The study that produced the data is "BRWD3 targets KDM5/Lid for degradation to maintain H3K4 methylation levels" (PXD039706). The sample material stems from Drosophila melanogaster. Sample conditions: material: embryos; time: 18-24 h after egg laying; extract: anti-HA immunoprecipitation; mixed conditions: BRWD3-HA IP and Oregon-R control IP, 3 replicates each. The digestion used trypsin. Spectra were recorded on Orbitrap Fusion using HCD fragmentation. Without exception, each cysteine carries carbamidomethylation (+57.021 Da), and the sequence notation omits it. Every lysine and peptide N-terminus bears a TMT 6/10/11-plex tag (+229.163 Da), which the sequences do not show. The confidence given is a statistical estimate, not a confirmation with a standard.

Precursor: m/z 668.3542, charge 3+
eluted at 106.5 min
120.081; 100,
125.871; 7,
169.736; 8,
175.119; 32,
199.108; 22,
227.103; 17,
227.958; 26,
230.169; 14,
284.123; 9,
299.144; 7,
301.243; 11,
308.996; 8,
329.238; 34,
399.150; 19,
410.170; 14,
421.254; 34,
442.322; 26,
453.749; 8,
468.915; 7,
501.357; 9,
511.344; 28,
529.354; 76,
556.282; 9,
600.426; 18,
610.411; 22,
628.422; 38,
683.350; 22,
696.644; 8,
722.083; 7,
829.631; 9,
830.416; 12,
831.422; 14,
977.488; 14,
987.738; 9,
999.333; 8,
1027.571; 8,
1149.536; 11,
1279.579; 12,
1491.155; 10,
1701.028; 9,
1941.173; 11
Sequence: VISVPEGDFFFDFVR
Conf.: 99%
Formula: C94[13C]4H140N19[15N]O25
Mass error: +0.2 ppm
Bonds covered: 10 of 14
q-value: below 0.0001
Observed mass: 2002.041 Da
Residues the ladder does not order: P5-E6, G7-D8, F11-D12, F13-V14
Ions assigned: {"120.081": "immonium F", "175.119": "y1", "199.108": "PE-CO internal", "227.103": "PE internal", "230.169": "cleaved tag", "284.123": "PEG internal", "301.243": "a1", "329.238": "b1", "399.150": "PEGD internal", "410.170": "DFF internal", "421.254": "y3", "442.322": "b2", "501.357": "a3", "511.344": "b3-H2O", "529.354": "b3", "600.426": "a4", "610.411": "b4-H2O", "628.422": "b4", "683.350": "y5", "830.416": "y6", "977.488": "y7", "1149.536": "y9"}